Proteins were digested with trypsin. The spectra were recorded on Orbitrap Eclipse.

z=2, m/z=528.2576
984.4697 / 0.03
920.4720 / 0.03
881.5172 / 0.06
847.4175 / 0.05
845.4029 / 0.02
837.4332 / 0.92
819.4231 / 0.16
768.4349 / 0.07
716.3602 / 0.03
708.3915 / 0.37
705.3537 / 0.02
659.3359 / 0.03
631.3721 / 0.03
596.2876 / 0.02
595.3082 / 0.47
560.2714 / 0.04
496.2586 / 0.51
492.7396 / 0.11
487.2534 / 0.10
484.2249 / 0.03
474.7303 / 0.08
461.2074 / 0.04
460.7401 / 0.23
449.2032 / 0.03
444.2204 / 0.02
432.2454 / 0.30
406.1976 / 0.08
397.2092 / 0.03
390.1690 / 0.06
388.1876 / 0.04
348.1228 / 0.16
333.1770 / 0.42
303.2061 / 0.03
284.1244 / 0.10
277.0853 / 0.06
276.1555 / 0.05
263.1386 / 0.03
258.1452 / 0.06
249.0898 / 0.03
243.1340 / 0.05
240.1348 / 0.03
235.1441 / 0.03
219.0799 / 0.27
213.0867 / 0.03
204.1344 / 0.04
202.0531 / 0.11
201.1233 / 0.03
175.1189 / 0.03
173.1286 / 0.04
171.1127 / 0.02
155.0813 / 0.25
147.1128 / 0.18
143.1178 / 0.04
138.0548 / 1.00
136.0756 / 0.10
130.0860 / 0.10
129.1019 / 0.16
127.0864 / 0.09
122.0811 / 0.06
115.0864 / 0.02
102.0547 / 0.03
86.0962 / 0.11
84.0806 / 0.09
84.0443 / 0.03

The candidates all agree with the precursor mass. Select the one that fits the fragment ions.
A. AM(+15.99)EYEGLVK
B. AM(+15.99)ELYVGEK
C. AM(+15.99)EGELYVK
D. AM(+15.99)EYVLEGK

B: AM(+15.99)ELYVGEK. Matched b and y ions by option: 7 for A, 12 for B, 7 for C and 9 for D.

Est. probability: 99%
Peak assignments:
84.0443 → imm(E-H2O)
84.0806 → imm(K-NH3)
86.0962 → imm(L/I)
102.0547 → imm(E)
129.1019 → y1-H2O
130.0860 → y1-NH3
136.0756 → imm(Y)
147.1128 → y1
155.0813 → b2-CH4SO
219.0799 → b2
235.1441 → internal-YV-CO
243.1340 → internal-EL
249.0898 → internal-M(+15.99)E-CO
258.1452 → y2-H2O
263.1386 → internal-YV
276.1555 → y2
277.0853 → internal-M(+15.99)E
284.1244 → b3-CH4SO
333.1770 → y3
348.1228 → b3
388.1876 → internal-ELY-H2O
390.1690 → internal-M(+15.99)EL
397.2092 → b4-CH4SO
406.1976 → internal-ELY
432.2454 → y4
449.2032 → internal-YVGE
460.7401 → y8-CH4SO²⁺
461.2074 → b4
484.2249 → y8-NH3²⁺
492.7396 → y8²⁺
496.2586 → parent-CH4SO²⁺
560.2714 → b5-CH4SO
595.3082 → y5
659.3359 → b6-CH4SO
708.3915 → y6
716.3602 → b7-CH4SO
819.4231 → y7-H2O
837.4332 → y7
845.4029 → b8-CH4SO
920.4720 → y8-CH4SO
984.4697 → y8